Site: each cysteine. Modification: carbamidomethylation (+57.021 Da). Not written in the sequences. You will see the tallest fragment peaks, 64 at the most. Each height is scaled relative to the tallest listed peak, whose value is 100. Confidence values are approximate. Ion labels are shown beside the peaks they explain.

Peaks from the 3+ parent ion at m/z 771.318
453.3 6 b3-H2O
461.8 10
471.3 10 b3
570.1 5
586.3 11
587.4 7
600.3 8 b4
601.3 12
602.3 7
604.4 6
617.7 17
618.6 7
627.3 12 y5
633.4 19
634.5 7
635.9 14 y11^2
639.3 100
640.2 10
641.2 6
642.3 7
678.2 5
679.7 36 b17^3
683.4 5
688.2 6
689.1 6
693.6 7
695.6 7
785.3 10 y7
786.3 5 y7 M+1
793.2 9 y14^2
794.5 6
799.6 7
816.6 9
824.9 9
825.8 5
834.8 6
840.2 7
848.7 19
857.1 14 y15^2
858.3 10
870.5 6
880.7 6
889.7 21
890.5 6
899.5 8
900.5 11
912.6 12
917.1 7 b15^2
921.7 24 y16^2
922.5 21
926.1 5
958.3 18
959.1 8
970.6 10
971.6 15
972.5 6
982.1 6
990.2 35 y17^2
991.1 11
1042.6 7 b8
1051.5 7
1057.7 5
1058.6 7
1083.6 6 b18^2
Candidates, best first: {"WFHEQANEGYQHASM[Oxidation]M[Oxidation]GEK": "firm"}
Molecular formula: C99H138N28O33S2
Calculated mass: 2310.9423 Da
Intensity explained: 27%
Cleavages seen: 10 of 18
From protein: Bacterioferritin (B9G79_11270, A0A1Z3N9G4)
Protein's organism: Bdellovibrio bacteriovorus
Measured neutral mass: 2310.932 Da
Residues whose order the peaks leave open: W1-F2, A6-E8, G9-H12, A13-S14, M16-G17

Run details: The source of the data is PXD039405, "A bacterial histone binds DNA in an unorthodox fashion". Conditions of this sample: organism: Bdellovibrio bacteriovorus; material: cells; extract: sucrose gradient top fraction (soluble cytosolic proteins); method: LTQ Orbitrap Velos, CID, 120 min stepped gradient. Enzyme: trypsin. Tandem mass spectra were obtained by CID. Fragments were measured at unit resolution, so match them within 0.5 m/z.